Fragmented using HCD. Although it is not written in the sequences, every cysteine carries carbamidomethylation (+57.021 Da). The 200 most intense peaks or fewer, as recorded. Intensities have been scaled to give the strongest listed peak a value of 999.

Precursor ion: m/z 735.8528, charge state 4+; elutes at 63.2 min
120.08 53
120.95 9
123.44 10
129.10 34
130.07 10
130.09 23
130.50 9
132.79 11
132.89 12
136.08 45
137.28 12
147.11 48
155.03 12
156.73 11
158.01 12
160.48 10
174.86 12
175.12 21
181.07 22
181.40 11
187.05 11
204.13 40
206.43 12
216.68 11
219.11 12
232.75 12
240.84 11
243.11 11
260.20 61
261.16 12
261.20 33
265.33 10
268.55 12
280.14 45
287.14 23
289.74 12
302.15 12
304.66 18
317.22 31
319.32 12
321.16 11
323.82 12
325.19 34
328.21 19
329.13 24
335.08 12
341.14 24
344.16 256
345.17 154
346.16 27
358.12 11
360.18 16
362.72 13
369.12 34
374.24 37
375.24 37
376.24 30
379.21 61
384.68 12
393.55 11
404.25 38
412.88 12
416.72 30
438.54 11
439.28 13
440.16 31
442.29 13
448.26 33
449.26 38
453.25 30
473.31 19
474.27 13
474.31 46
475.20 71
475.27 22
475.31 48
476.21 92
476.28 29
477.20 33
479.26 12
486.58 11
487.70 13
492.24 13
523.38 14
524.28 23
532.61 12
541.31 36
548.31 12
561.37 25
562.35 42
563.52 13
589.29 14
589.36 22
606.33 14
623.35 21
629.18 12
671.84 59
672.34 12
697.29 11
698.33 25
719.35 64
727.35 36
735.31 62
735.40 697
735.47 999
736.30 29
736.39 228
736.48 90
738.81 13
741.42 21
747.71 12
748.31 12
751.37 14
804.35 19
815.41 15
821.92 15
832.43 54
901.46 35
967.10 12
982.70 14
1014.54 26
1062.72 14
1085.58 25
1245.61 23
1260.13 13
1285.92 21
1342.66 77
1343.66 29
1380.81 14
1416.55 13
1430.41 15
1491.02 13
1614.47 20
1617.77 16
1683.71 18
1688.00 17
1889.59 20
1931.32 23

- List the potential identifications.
  (carb)-HVVPDQLMAFGGSSEPCALCSLHSIGK [0.99]

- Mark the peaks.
  y1 147.11
y2 204.13
y3 317.22
y4 404.25
y5 541.31
y7 741.42
y8 901.46
y9 1014.54
y10 1085.58
y11 1245.61
y12 1342.66
y12(2+) 671.84
b1 181.07
b2 280.14
b3 379.21
b6 719.35
b6(2+) 360.18
b7 832.43
b7(2+) 416.72
y1-H2O 129.10
y1-NH3 130.09
y5-NH3 524.28
y13-H2O(2+) 727.35
b5-H2O(2+) 287.14
b7-NH3 815.41
PCA internal 329.13
PDQ internal 341.14
immonium F 120.08
y12(2+) iso1 672.34
y12 iso1 1343.66

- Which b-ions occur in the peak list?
  b1, b2, b3, b6 and b7.